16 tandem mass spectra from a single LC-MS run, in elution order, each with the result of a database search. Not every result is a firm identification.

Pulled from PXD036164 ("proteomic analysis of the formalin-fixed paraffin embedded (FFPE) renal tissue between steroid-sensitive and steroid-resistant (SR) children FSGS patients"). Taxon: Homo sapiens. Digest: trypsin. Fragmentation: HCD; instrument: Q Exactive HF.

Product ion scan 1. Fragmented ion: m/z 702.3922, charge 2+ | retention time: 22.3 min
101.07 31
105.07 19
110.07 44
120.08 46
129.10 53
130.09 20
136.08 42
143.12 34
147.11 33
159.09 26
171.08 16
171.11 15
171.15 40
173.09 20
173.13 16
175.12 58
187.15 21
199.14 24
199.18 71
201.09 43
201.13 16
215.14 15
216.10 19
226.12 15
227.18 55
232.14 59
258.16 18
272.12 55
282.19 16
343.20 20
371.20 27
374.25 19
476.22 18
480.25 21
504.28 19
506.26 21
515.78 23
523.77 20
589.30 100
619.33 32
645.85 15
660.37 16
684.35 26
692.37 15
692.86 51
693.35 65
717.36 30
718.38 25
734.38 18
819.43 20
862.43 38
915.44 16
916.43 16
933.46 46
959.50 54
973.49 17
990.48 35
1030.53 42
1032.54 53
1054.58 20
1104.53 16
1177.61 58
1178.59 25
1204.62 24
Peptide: LIFAGK(+57.02)QLEDGR
Match probability: 0.70
Observed mass: 1402.770 Da
Peak labels: 101.07 = imm(Q); 120.08 = imm(F); 175.12 = y1; 199.18 = a2; 227.18 = b2; 232.14 = y2; 371.20 = internal-QLE; 374.25 = b3; 476.22 = y4; 480.25 = y8++; 515.78 = y9++; 589.30 = y5; 645.85 = y11++; 717.36 = y6; 959.50 = y8; 1030.53 = y9; 1177.61 = y10

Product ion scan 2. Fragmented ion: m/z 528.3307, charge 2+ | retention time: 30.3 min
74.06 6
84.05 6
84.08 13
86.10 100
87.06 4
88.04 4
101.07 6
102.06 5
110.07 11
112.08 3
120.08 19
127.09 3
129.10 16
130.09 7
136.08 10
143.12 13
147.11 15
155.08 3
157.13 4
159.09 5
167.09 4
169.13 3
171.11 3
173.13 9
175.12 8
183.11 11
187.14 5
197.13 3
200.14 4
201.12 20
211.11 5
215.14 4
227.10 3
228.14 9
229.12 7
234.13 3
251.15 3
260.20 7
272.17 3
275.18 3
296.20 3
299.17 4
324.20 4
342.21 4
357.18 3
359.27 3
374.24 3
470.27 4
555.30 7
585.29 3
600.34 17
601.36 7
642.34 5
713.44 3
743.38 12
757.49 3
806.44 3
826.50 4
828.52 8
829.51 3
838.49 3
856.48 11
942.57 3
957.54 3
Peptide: LNAK(+27.99)EIVLK
Match probability: 0.90
Theoretical neutral mass: 1054.6386 Da | Species: Homo sapiens | Observed mass: 1054.647 Da
Peak labels: 84.05 = imm(E-H2O); 84.08 = imm(K-NH3); 86.10 = imm(L/I); 87.06 = imm(N); 102.06 = imm(E); 129.10 = y1-H2O; 130.09 = y1-NH3; 147.11 = y1; 200.14 = a2; 211.11 = b2-NH3; 228.14 = b2; 260.20 = y2; 299.17 = b3; 342.21 = internal-EIV; 359.27 = y3; 757.49 = y6; 828.52 = y7; 942.57 = y8

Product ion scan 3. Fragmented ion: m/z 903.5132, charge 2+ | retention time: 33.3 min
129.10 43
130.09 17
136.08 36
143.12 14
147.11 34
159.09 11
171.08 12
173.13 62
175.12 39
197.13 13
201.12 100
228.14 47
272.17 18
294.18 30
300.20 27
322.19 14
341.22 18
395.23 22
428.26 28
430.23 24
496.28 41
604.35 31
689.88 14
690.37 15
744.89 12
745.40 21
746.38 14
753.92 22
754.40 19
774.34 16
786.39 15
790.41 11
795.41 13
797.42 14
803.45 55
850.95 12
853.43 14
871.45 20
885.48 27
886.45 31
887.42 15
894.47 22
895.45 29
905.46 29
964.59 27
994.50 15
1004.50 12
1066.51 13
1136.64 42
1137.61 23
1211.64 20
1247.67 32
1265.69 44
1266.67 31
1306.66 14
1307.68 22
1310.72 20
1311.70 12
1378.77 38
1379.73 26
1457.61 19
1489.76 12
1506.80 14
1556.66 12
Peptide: TVVQLEGDNK(+14.02)LVTTFK
Match probability: 0.85
Theoretical neutral mass: 1804.9935 Da | Observed mass: 1805.012 Da
Peak labels: 129.10 = y1-H2O; 130.09 = y1-NH3; 147.11 = y1; 173.13 = a2; 201.12 = b2; 228.14 = internal-VQ; 294.18 = y2; 300.20 = b3; 341.22 = internal-VQL; 395.23 = y3; 428.26 = b4; 496.28 = y4; 689.88 = y12++; 744.89 = y13-H2O++; 745.40 = y13-NH3++; 753.92 = y13++; 803.45 = y14++; 964.59 = y8; 1136.64 = y10; 1211.64 = b11; 1247.67 = y11-H2O; 1265.69 = y11; 1310.72 = b12; 1378.77 = y12; 1506.80 = y13

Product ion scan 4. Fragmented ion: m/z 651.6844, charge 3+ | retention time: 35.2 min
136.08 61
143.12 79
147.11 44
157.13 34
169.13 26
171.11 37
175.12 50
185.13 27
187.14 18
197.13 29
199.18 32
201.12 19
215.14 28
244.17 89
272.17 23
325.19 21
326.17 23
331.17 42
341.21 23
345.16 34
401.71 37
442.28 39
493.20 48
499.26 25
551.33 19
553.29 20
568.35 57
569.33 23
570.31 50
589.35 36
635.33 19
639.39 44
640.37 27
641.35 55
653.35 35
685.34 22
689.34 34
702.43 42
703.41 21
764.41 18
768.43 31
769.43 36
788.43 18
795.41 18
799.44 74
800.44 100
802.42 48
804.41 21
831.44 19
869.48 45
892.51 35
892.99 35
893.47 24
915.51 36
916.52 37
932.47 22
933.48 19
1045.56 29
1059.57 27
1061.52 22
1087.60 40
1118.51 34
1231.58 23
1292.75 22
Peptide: LASTLVHLGEYQAAVD(-18.01)GAR
Match probability: 0.35
Observed mass: 1952.031 Da
Peak labels: 136.08 = imm(Y); 157.13 = a2; 175.12 = y1; 185.13 = b2; 244.17 = a3; 499.26 = y5; 570.31 = y6; 641.35 = y7; 768.43 = b15-H2O++; 892.51 = b9; 932.47 = y9; 1061.52 = y10; 1118.51 = y11

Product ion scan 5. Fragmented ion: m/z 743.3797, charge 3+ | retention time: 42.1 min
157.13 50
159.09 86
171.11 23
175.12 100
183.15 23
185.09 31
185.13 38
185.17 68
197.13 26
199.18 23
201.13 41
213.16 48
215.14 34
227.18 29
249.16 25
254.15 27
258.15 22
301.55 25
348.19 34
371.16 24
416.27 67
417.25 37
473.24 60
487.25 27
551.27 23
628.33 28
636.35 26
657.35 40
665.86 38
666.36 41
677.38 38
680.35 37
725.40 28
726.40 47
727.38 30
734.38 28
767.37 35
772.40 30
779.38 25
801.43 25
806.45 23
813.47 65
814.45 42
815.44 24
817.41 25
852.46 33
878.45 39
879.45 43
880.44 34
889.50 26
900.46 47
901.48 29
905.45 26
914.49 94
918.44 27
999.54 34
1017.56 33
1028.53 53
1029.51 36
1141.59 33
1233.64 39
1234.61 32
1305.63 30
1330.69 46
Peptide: K(+14.02)GAVLVC(+57.02)AWAEEGADALGPDGK
Match probability: 0.35
Observed mass: 2227.117 Da
Peak labels: 159.09 = imm(W); 254.15 = b3-NH3; 473.24 = y5; 657.35 = y7; 725.40 = b7-NH3; 772.40 = y8; 813.47 = b8; 878.45 = b17++; 900.46 = y10; 999.54 = b9; 1029.51 = y11

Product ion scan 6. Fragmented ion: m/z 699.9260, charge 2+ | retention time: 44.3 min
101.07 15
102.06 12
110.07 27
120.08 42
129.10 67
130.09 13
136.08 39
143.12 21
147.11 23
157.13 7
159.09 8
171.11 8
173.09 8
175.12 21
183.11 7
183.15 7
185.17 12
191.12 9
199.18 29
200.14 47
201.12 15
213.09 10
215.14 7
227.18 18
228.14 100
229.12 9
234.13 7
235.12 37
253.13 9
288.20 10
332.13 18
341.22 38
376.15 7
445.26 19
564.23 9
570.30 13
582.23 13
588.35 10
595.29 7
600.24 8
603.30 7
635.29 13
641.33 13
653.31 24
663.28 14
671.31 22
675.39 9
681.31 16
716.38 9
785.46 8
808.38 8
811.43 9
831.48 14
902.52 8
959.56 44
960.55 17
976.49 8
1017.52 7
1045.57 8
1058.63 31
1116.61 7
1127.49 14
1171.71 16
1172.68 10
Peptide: (+57.02)-VAIVGAGVSGLASIK
Match probability: 0.35
Observed mass: 1397.837 Da
Peak labels: 129.10 = a1; 130.09 = y1-NH3; 147.11 = y1; 200.14 = a2; 228.14 = b2; 341.22 = b3; 959.56 = y11; 1058.63 = y12; 1171.71 = y13

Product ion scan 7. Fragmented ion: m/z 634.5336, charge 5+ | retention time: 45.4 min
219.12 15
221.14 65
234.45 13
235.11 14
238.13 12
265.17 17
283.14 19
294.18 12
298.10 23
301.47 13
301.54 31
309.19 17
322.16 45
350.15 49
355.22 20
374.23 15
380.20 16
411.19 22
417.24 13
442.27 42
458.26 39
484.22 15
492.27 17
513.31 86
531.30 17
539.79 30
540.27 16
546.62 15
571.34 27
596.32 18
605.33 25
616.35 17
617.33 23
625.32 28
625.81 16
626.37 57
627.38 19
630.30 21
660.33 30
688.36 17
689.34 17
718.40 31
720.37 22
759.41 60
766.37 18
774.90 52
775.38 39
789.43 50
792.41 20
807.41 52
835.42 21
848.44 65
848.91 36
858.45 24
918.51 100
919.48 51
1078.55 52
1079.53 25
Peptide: not identified
Observed mass: 3167.632 Da

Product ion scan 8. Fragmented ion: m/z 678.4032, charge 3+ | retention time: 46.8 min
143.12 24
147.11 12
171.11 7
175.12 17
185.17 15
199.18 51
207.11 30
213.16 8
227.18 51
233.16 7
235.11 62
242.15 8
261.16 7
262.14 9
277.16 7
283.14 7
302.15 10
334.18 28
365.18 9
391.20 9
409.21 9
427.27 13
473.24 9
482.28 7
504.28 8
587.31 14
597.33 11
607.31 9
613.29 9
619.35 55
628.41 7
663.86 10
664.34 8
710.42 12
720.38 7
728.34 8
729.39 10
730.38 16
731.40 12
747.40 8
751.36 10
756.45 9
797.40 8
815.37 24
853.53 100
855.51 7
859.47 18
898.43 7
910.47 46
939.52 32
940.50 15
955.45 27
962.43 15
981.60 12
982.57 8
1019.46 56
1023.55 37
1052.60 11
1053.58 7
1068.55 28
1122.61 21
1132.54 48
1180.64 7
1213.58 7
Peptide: LK(+14.02)PEDITQIQPQQLVLR
Match probability: 0.25
Close rivals: LKPE(+14.02)DITQIQPQQLVLR - 0.10; LKPED(+14.02)ITQIQPQQLVLR - 0.05
The doubt is over which residue is modified.
Observed mass: 2032.188 Da
Peak labels (best match): 175.12 = y1; 427.27 = y7++; 597.33 = b5; 628.41 = y5; 710.42 = b6; 853.53 = y7; 939.52 = b8; 981.60 = y8; 1052.60 = b9; 1180.64 = b10

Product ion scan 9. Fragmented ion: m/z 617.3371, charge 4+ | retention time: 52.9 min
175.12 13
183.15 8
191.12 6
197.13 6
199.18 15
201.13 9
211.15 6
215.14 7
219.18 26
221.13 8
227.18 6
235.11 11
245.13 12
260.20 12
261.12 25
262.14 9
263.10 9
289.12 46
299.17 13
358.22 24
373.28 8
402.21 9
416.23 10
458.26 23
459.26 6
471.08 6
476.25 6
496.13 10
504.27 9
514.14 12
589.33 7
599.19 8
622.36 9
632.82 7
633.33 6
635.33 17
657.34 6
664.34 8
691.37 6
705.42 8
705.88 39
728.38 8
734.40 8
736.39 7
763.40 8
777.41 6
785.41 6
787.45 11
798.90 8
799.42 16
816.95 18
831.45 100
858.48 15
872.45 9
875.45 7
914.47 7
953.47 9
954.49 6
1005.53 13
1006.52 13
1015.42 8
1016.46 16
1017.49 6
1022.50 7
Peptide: QGLLPLTFADPADYNK(+14.02)IHPVDK
Match probability: 0.30
Close rivals: QGLLPLTFADPAD(+14.02)YNKIHPVDK - 0.05
The doubt is over which residue is modified.
Observed mass: 2465.319 Da
Peak labels (best match): 262.14 = y2; 299.17 = b3; 458.26 = y4; 657.34 = y11++; 691.37 = y6-NH3; 705.42 = b7-H2O; 705.88 = y12++; 763.40 = y13++; 798.90 = y14++; 872.45 = y15++

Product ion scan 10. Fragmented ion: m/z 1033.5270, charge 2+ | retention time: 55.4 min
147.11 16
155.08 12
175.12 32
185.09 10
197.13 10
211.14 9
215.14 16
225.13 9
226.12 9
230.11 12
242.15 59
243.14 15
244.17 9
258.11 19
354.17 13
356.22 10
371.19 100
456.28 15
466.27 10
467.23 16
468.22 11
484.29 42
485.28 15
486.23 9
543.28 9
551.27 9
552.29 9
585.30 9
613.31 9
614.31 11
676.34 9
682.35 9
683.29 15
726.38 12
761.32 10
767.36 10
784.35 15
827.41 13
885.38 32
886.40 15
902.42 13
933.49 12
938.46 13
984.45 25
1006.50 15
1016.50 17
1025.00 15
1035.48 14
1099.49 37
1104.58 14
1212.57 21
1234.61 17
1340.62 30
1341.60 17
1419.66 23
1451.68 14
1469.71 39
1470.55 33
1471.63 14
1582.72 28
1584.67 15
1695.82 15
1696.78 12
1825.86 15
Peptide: IQEIIEQLDVTTS(+27.99)EYEK
Match probability: 0.80
Observed mass: 2065.039 Da
Peak labels: 147.11 = y1; 225.13 = b2-NH3; 230.11 = internal-QE-CO; 242.15 = b2; 258.11 = internal-QE; 354.17 = b3-NH3; 356.22 = internal-EII; 371.19 = b3; 466.27 = b4-H2O; 484.29 = b4; 683.29 = y5; 784.35 = y6; 885.38 = y7; 984.45 = y8; 1025.00 = precursor-NH3++; 1099.49 = y9; 1212.57 = y10; 1340.62 = y11; 1451.68 = y12-H2O; 1582.72 = y13; 1695.82 = y14

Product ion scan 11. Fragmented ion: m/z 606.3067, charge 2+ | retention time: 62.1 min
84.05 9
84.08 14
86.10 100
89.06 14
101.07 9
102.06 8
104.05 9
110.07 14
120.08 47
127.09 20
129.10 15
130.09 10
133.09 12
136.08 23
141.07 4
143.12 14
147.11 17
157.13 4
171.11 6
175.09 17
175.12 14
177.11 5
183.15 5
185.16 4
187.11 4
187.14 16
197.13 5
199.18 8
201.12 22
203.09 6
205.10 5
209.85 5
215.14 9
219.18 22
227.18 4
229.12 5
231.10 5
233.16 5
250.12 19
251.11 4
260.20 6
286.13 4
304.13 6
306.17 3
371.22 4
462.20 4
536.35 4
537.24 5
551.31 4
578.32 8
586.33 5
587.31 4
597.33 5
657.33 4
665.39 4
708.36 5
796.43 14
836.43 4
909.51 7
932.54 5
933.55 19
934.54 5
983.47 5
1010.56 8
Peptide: DIFQE(+57.02)IFDK
Match probability: 0.30
Close rivals: DIFQEIFD(+57.02)K - 0.25
The doubt is over which residue is modified.
Observed mass: 1210.599 Da
Peak labels (best match): 84.05 = imm(Q-NH3); 84.08 = imm(K-NH3); 86.10 = imm(L/I); 101.07 = imm(Q); 120.08 = imm(F); 129.10 = y1-H2O; 130.09 = y1-NH3; 147.11 = y1; 201.12 = a2; 229.12 = b2; 462.20 = internal-FQE(+57.02); 708.36 = y5; 836.43 = y6; 983.47 = y7

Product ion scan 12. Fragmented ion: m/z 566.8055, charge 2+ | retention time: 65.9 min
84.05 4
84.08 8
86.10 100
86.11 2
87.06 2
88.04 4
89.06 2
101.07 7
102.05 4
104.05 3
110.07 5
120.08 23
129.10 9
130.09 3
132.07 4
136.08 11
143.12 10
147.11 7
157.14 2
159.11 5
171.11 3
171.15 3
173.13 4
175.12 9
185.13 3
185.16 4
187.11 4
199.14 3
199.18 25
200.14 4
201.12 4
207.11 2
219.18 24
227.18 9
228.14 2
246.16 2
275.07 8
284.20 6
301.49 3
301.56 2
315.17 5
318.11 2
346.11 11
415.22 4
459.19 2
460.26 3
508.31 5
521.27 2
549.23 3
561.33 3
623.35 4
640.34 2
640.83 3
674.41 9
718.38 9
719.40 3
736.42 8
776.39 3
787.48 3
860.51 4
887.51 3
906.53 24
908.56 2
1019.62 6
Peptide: (+27.99)-MDAILTEAIK
Match probability: 0.60
Observed mass: 1131.596 Da
Peak labels: 84.05 = imm(E-H2O); 84.08 = imm(K-NH3); 86.10 = imm(L/I); 88.04 = imm(D); 102.05 = imm(E); 104.05 = imm(M); 129.10 = y1-H2O; 130.09 = y1-NH3; 147.11 = y1; 275.07 = b2; 318.11 = a3; 346.11 = b3; 459.19 = b4; 561.33 = y5; 674.41 = y6; 787.48 = y7

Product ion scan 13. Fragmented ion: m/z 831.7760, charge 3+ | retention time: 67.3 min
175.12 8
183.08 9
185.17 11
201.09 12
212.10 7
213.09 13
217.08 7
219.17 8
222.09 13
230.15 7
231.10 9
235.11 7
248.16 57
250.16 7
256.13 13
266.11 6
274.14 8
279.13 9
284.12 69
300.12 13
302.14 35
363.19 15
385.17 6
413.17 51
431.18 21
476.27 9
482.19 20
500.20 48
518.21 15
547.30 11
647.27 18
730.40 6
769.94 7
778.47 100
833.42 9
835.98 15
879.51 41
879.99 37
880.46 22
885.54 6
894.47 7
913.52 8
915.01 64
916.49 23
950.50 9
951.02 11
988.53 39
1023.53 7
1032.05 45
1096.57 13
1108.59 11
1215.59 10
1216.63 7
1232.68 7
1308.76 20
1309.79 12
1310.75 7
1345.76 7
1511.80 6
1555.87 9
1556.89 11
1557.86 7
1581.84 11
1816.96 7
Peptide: (+27.99)-TATESFASDPILYRPVAVALDTK
Match probability: 0.90
Theoretical neutral mass: 2492.2799 Da | Species: Homo sapiens | Observed mass: 2492.306 Da
Peak labels: 183.08 = b2-H2O; 201.09 = b2; 213.09 = internal-DP; 230.15 = y2-H2O; 231.10 = internal-TE; 235.11 = internal-SF; 248.16 = y2; 274.14 = a3; 284.12 = b3-H2O; 300.12 = internal-SDP; 302.14 = b3; 363.19 = y3; 413.17 = b4-H2O; 431.18 = b4; 476.27 = y4; 500.20 = b5-H2O; 518.21 = b5; 547.30 = y5; 647.27 = b6-H2O; 769.94 = y14-NH3++; 778.47 = y14++; 835.98 = y15++; 879.51 = y16++; 913.52 = y9; 915.01 = y17++; 988.53 = y18++; 1023.53 = y19-NH3++; 1032.05 = y19++; 1096.57 = y20++; 1232.68 = y11; 1345.76 = y12

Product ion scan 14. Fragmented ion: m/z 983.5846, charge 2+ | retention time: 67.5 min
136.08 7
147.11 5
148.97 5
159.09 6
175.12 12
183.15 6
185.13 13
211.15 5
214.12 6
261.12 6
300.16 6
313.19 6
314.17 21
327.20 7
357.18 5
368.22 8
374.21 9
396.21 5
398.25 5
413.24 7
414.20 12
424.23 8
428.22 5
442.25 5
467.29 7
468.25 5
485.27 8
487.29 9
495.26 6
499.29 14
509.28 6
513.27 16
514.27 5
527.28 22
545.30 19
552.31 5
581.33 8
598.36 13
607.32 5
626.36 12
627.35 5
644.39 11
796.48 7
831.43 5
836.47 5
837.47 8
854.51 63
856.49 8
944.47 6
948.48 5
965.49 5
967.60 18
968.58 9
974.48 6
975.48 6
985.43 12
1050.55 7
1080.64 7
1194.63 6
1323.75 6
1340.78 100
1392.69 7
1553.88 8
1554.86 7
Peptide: IAEVGGVPYLLPLVNQK(+27.99)K
Match probability: 0.85
Theoretical neutral mass: 1965.1299 Da | Species: Homo sapiens | Observed mass: 1965.155 Da
Peak labels: 136.08 = imm(Y); 147.11 = y1; 183.15 = internal-LP-CO; 185.13 = b2; 211.15 = internal-LP; 214.12 = internal-VN; 300.16 = internal-AEV; 313.19 = internal-VGGV; 314.17 = b3; 327.20 = internal-LVN; 357.18 = internal-AEVG; 374.21 = internal-PYL; 413.24 = b4; 487.29 = internal-PYLL; 509.28 = b6-H2O; 527.28 = b6; 545.30 = y4; 626.36 = b7; 627.35 = y5-NH3; 644.39 = y5; 837.47 = y7-NH3; 854.51 = y7; 967.60 = y8; 1323.75 = y11-NH3; 1340.78 = y11; 1553.88 = y14

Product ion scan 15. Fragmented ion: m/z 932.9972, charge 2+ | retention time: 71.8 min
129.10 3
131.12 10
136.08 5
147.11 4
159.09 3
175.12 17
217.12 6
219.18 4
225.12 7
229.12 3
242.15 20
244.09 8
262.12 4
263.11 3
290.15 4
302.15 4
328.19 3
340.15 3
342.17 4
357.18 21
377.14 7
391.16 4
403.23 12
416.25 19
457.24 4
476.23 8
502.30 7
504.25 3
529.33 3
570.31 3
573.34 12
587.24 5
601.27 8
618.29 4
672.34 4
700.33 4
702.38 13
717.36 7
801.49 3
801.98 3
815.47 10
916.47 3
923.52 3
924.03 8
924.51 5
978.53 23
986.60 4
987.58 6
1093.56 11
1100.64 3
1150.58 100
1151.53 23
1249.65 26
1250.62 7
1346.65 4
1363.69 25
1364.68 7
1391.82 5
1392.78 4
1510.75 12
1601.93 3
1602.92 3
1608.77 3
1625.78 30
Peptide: (+27.99)-SLVEIIEHGLVDEQQK
Match probability: 0.40
Observed mass: 1863.980 Da
Peak labels: 129.10 = y1-H2O; 147.11 = y1; 229.12 = b2; 328.19 = b3; 403.23 = y3; 457.24 = b4; 570.31 = b5; 916.47 = y8

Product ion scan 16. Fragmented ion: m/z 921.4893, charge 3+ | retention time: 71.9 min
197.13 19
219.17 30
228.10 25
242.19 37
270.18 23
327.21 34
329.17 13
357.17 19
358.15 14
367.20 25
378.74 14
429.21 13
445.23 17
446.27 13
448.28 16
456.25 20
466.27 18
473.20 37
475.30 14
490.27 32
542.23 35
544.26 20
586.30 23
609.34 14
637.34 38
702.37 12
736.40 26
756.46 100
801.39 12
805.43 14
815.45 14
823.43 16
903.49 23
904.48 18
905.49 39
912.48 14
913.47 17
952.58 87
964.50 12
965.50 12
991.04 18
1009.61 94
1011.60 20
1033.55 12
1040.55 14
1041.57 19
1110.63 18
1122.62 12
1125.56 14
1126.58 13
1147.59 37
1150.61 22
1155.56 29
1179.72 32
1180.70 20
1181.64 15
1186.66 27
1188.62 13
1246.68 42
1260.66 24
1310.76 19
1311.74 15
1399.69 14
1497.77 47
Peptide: (+57.02)-IVGYFVSGC(+57.02)DPSIMGIGPVPAISGALK
Match probability: 0.40
Observed mass: 2761.446 Da
Peak labels: 242.19 = a2; 270.18 = b2; 327.21 = b3; 378.74 = y8++; 475.30 = y5; 490.27 = b4; 609.34 = a5; 637.34 = b5; 736.40 = b6; 756.46 = y8; 805.43 = b7-H2O; 823.43 = b7; 952.58 = y10; 1009.61 = y11; 1179.72 = y13; 1310.76 = y14